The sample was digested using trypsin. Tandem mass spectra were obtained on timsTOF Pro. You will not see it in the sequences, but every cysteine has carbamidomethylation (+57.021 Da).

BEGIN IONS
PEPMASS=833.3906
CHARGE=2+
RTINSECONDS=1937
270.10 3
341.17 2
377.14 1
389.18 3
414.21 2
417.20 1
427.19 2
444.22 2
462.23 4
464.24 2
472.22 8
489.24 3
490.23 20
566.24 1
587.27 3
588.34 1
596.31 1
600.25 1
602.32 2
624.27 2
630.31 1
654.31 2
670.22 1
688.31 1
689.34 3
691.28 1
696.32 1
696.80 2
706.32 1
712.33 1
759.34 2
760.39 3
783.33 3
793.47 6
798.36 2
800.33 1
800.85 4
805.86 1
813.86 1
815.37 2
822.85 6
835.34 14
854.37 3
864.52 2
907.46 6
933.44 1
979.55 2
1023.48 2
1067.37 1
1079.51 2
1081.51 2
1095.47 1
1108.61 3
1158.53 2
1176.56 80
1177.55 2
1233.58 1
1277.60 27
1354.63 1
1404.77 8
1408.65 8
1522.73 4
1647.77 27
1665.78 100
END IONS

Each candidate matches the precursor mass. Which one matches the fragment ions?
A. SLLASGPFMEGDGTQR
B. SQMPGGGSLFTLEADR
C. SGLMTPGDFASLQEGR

SGLMTPGDFASLQEGR, labeled C.

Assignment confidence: confident, 99%
Assigned peaks:
b4 389.18
a5 462.23
b5-H2O 472.22
y4 489.24
b5 490.23
b6 587.27
y5 602.32
y12-H2O++ 630.31
y13-NH3++ 696.32
b8 759.34
y7 760.39
y8 907.46
y10 1079.51
y11-H2O 1158.53
y11 1176.56
b12 1177.55
y12 1277.60
y13 1408.65
prec 1665.78